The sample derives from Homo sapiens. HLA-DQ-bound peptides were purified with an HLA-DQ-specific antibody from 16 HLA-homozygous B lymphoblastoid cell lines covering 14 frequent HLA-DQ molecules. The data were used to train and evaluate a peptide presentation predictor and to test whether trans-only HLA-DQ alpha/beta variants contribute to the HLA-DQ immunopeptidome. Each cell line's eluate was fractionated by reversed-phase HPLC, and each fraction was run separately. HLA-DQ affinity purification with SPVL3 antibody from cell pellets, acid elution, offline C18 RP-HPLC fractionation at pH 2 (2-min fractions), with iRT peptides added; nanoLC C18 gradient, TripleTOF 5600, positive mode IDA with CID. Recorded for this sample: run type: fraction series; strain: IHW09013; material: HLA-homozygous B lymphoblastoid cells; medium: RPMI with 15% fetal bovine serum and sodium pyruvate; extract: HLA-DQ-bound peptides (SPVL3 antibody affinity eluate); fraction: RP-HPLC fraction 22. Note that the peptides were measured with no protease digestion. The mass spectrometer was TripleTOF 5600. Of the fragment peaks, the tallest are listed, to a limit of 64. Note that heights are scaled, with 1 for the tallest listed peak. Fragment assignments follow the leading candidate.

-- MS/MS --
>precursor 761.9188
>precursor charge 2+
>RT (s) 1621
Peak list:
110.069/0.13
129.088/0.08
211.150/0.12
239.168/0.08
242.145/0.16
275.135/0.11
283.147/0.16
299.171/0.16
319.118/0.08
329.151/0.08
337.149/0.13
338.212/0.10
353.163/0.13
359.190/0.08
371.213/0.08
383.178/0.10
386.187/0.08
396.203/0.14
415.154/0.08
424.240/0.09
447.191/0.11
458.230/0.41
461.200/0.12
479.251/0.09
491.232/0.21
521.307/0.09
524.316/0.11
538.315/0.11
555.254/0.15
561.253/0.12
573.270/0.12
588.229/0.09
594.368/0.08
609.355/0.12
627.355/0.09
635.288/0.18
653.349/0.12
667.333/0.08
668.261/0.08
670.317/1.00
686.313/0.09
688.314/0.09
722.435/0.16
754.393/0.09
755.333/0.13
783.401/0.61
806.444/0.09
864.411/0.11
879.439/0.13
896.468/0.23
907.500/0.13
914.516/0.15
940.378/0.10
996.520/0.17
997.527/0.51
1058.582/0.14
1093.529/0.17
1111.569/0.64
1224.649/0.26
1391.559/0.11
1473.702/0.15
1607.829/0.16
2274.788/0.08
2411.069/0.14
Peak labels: 458.230 = y4 | 573.270 = y5 | 670.317 = y6 | 783.401 = y7 | 896.468 = y8 | 997.527 = y9 | 1111.569 = y10 | 1224.649 = y11 | 299.171 = b3 | 627.355 = b6 | 555.254 = y5-H2O | 879.439 = y8-NH3 | 1093.529 = y10-H2O | 722.435 = b7-H2O | 242.145 = int IQ
Shortlist:
  GIQLNTILPDARDP, 0.99
Modified residues: none
Chemical formula: C66H111N19O22
Calculated monoisotopic mass: 1521.8151 Da
Mass error: +5.2 ppm
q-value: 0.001
Protein match: Lysosome-associated membrane glycoprotein 1 (LAMP1, P11279)